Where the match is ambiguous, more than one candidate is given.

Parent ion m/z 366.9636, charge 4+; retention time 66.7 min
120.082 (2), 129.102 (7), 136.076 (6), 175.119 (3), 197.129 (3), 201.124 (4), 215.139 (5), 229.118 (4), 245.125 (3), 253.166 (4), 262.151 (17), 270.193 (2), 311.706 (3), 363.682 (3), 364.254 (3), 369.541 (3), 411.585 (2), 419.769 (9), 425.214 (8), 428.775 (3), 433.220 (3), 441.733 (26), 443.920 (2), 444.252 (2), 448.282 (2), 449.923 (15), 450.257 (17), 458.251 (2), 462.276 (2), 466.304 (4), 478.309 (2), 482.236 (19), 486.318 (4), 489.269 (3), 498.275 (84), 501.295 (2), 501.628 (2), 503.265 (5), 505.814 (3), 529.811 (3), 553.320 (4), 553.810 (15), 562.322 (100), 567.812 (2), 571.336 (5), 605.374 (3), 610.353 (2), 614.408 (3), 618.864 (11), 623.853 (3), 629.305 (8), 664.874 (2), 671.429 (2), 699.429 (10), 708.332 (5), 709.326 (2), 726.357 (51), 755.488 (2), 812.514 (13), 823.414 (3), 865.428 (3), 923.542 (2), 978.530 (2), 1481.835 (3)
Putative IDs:
1. VELKIRPFGYSR - 0.99
Modifications: none; Formula: C68H109N19O17; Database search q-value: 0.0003; Protein: Tenascin-N (Tnn, Q80Z71); Residues: 1532-1543; Species: Mus musculus; Precursor neutral mass: 1463.825 Da; Termini: one end was not made by the enzyme
Fragment ions: {"y1": 175.12, "y2": 262.15, "y3": 425.21, "y4": 482.24, "y5": 629.31, "y6": 726.36, "y6^2": 363.68, "y7^2": 441.73, "y8^2": 498.28, "y9^2": 562.32, "y10^2": 618.86, "b2": 229.12, "y2-17": 245.13, "y6-17": 709.33, "y7-17": 865.43, "y7-17^2": 433.22, "y8-18^2": 489.27, "y9-18^2": 553.32, "y9-17^2": 553.81, "y10-17^2": 610.35, "a2": 201.12, "internal-IR": 270.19, "internal-RPFG": 458.25, "imm(F)": 120.08, "imm(Y)": 136.08}

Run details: Derived from Mus musculus. The proteins were cleaved with trypsin. Measurements were performed with Q Exactive as the instrument.